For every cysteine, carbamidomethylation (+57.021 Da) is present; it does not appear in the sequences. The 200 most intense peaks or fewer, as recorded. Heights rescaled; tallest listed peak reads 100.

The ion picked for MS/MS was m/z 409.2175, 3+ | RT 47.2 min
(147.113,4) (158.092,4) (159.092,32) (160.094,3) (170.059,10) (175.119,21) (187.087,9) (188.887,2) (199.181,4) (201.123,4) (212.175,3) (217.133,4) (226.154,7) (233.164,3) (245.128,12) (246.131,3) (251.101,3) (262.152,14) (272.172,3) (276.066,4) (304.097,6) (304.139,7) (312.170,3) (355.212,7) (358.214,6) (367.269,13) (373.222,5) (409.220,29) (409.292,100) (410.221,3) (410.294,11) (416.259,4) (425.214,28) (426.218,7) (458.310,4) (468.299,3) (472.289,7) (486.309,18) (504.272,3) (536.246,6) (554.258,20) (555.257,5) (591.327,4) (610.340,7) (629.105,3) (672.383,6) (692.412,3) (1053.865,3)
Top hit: KPFIWEYSR
Reliability: confident
Alternatives: -
PTMs: none
Molecular formula: C60H84N14O14
Mass error: +1.2 ppm
Intensity explained: 52%
Bond coverage: 7 of 8
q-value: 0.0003
Protein match: Bifunctional glutamate/proline--tRNA ligase (EPRS1, A0AAA9TMZ2)
Taxon: Bos taurus
Observed mass: 1224.631 Da
Residues whose order the peaks leave open: K1-P2
Annotated peaks: 158.09 [y1-NH3], 159.09 [imm. W], 160.09 [imm. W 13C], 175.12 [y1], 226.15 [b2], 245.13 [y2-NH3], 246.13 [y2-NH3 13C], 251.10 [int YS], 262.15 [y2], 355.21 [b3-H2O], 358.21 [int PFI], 373.22 [b3], 409.22 [precursor+++], 425.21 [y3], 426.22 [y3 13C], 458.31 [a4], 468.30 [b4-H2O], 486.31 [b4], 536.25 [y4-H2O], 554.26 [y4], 555.26 [y4 13C], 672.38 [b5]

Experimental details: The sample was sourced from Bos taurus. Conditions of this sample: material: anterior pituitary; time: 21 weeks of age. The peptides result from digestion with trypsin. Note that the data were acquired on Q Exactive HF with HCD fragmentation.